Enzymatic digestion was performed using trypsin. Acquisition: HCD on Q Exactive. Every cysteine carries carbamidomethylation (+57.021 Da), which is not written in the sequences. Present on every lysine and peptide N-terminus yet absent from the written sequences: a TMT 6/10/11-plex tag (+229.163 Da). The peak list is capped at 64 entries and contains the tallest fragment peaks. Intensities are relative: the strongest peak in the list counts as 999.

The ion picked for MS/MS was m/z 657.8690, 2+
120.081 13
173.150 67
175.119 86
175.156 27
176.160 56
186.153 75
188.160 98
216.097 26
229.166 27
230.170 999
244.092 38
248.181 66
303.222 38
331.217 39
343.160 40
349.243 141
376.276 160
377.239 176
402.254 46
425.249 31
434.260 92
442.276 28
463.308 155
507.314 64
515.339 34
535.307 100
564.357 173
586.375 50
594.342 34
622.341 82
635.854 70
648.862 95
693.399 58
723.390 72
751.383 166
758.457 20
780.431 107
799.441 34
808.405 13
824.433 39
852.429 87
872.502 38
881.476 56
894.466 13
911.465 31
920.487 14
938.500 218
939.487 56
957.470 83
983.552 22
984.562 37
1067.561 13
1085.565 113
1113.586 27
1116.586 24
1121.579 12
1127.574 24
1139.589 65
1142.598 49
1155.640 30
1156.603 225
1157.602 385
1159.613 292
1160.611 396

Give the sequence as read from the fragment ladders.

With m/z 657.8690 and charge 2+, the precursor has a neutral mass of 1313.723 Da.

y series, C-terminal end first, starting from the mass of water plus a proton (19.018):
y1 376.276: +357.258 = K(+229.16)
y2 463.308: +87.032 = S
y3 564.357: +101.049 = T
y4 693.399: +129.042 = E
y5 780.431: +87.032 = S
y6 881.476: +101.045 = T
y7 938.500: +57.024 = G
End of the y ladder to MH+: 376.23 = F with the terminal +229.16

b ladder (N-terminus first), start = proton (1.007):
b1 377.239: +376.232 = F with the terminal +229.16
b2 434.260: +57.021 = G
b3 535.307: +101.047 = T
b4 622.341: +87.034 = S
b5 751.383: +129.042 = E
b6 852.429: +101.046 = T
From the last b ion to the whole peptide (MH+, less water): 444.29 = maybe K(+229.16) + S; order not shown

The match is the peptide FGTSETSK. Its calculated mass is 1313.723 Da.

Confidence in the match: 99%
Ions assigned:
ion	m/z
y1	376.276
y2	463.308
y3	564.357
y4	693.399
y5	780.431
y6	881.476
y7	938.500
b1	377.239
b2	434.260
b3	535.307
b4	622.341
b5	751.383
b6	852.429
y7-H2O	920.487
a1	349.243
a3	507.314
a4	594.342
a5	723.390
a6	824.433
precursor-H2O 2+	648.862
immonium F	120.081
whole tag	230.170